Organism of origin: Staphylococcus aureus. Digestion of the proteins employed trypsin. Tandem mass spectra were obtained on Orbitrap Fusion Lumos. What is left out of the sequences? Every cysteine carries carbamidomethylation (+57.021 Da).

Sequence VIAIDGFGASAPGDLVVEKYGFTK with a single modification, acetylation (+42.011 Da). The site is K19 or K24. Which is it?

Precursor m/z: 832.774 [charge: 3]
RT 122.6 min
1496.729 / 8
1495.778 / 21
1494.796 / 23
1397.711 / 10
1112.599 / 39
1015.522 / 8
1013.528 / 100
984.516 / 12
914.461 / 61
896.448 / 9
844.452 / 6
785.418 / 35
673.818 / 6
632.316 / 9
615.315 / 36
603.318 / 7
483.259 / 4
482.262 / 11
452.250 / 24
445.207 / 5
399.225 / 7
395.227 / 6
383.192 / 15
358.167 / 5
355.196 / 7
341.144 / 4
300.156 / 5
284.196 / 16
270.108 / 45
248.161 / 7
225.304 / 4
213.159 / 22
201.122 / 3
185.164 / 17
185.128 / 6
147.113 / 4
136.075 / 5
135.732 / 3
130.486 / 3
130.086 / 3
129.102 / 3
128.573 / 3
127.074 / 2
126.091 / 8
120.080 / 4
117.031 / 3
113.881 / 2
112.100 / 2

A modification at K19 accounts for y2+ at 248.161, y4+ at 452.250 and y5+ at 615.315, whereas one at K24 does not. The modification lies on K19, hence VIAIDGFGASAPGDLVVEK(ac)YGFTK.

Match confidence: 0.90
Fragment assignments:
y1+ 147.11
y2+ 248.16
y3+ 395.23
y4+ 452.25
y5+ 615.32
y6+ 785.42
y7+ 914.46
y8+ 1013.53
y9+ 1112.60
y13+ 1494.80
b2+ 213.16
b3+ 284.20
b9+ 844.45
y1-H2O+ 129.10
y1-NH3+ 130.09
y7-H2O+ 896.45
b11-H2O+ 984.52
a2+ 185.16
int. IA 185.13
int. PGD 270.11
int. EK(ac) 300.16
int. APGD 341.14
int. PGDL 383.19
int. VEK(ac) 399.23
int. PGDLV 482.26
Imm-F 120.08
Imm-K(ac)-NH3 126.09
Imm-Y 136.08